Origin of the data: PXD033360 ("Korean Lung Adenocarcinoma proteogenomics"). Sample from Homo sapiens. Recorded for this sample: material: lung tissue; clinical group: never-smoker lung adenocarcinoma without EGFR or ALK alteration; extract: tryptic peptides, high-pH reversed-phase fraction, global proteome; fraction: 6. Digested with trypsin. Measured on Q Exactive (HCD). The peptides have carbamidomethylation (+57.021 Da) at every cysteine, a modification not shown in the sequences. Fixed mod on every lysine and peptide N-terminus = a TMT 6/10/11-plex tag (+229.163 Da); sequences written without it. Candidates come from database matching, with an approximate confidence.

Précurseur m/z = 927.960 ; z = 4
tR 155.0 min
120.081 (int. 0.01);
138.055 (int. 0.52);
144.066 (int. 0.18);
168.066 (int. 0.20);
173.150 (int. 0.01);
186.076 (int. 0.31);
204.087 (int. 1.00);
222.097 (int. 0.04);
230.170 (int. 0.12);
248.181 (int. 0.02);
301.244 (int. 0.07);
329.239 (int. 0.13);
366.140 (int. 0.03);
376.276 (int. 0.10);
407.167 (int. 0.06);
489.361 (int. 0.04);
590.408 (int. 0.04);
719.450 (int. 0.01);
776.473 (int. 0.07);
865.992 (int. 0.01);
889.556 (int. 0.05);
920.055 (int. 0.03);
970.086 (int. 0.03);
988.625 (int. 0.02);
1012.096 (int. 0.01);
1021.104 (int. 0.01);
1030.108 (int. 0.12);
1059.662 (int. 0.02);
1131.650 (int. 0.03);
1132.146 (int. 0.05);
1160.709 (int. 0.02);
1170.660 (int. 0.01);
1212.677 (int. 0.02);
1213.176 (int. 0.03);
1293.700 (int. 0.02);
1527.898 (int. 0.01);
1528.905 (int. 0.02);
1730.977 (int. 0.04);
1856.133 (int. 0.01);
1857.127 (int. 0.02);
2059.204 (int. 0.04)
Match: VPGNVTAVLGETLK plus an N-glycan near 1851 Da; its composition is open, taking the precursor as the M+2 isotope peak
Certainty: 0.90
Precursor neutral mass: 3707.811 Da
Peak labels: 138.055 is HexNAc fragment | 144.066 is HexNAc fragment | 168.066 is HexNAc-2H2O | 186.076 is HexNAc-H2O | 204.087 is HexNAc | 230.170 is whole tag | 301.244 is a1 | 329.239 is b1 | 366.140 is HexHexNAc | 376.276 is y1 | 489.361 is y2 | 590.408 is y3 | 719.450 is y4 | 776.473 is y5 | 889.556 is y6 | 988.625 is y7 | 1030.108 is Y1 2+ | 1059.662 is y8 | 1131.650 is Y2 2+ | 1132.146 is Y2 2+ isotope | 1160.709 is y9 | 1212.677 is Y3 2+ | 1213.176 is Y3 2+ isotope | 1293.700 is Y4 2+ | 1527.898 is y13 | 1528.905 is y13 isotope | 1856.133 is Y0 | 1857.127 is Y0 isotope | 2059.204 is Y1